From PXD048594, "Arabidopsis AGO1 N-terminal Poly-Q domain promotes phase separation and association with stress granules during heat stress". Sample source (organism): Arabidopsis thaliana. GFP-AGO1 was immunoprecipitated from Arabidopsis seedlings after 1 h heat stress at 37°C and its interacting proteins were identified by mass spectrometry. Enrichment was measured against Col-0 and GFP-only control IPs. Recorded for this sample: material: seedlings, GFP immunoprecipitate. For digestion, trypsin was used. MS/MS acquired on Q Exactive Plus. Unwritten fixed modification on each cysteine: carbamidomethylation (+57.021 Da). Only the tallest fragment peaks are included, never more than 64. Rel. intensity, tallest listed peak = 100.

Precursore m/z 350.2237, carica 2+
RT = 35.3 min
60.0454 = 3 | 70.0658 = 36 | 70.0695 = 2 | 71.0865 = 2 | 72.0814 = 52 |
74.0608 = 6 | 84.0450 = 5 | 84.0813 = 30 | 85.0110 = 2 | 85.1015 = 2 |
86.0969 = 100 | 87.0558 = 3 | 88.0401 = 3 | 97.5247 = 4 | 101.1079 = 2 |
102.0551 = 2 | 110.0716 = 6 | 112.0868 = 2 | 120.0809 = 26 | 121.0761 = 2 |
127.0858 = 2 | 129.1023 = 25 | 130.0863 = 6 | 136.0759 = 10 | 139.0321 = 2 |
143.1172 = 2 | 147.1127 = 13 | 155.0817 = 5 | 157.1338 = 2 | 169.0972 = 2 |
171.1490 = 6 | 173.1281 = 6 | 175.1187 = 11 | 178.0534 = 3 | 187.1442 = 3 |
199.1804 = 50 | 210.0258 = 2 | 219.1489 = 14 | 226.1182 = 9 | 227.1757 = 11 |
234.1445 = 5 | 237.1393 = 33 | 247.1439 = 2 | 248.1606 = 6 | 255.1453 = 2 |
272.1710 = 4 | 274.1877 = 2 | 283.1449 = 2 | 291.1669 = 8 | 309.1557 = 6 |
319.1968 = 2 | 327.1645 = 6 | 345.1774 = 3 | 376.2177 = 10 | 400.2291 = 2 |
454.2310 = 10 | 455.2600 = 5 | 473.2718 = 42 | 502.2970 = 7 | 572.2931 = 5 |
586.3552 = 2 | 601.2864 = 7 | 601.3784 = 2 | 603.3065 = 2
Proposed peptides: {"LLPGATK": "high"}
Modified residues: none
Molecular formula: C32H58N8O9
Error: +0.2 ppm
Bonds covered: 6 of 6
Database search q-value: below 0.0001
Precursor neutral mass: 698.433 Da
Order not shown by the fragments: none
Marked peaks: 147.11 = y1 | 248.16 = y2 | 319.20 = y3 | 376.22 = y4 | 473.27 = y5 | 237.14 = y5(2+) | 586.36 = y6 | 227.18 = b2 | 129.10 = y1-H2O | 130.09 = y1-NH3 | 455.26 = y5-H2O | 199.18 = a2 | 127.09 = internal-PG-CO | 155.08 = internal-PG | 226.12 = internal-PGA | 327.16 = internal-PGAT | 70.07 = immonium P | 74.06 = immonium T | 84.08 = immonium K-NH3 | 86.10 = immonium L/I | 101.11 = immonium K